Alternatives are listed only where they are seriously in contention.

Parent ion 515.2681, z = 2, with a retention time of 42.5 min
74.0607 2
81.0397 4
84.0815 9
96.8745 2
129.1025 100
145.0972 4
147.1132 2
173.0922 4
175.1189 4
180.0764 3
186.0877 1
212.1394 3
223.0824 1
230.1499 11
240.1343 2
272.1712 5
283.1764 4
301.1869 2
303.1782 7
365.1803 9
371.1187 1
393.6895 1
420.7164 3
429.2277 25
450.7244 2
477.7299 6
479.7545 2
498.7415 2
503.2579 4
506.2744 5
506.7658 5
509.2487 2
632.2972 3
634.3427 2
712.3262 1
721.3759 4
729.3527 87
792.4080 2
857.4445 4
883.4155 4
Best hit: ATKPEAEQR [0.90]
Intensity explained: 54%; Backbone bonds with an ion: 7 of 8; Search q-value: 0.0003
Ion assignments: 74.0607 (imm(T)), 84.0815 (imm(K-NH3)), 145.0972 (a(2)), 173.0922 (b(2)), 175.1189 (y(1)), 212.1394 (int. TK-H2O), 230.1499 (int. TK), 283.1764 (b(3)-H2O), 301.1869 (b(3)), 303.1782 (y(2)), 365.1803 (y(6)++), 420.7164 (y(7)-NH3++), 429.2277 (y(7)++), 479.7545 (y(8)++), 503.2579 (y(4)), 632.2972 (y(5)), 712.3262 (y(6)-NH3), 729.3527 (y(6)), 857.4445 (y(7))

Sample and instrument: Sample conditions: organism: Synechococcus; treatment: cyanophage infection. Digestion protease: trypsin. Spectra were acquired by HCD fragmentation; the instrument was Q Exactive.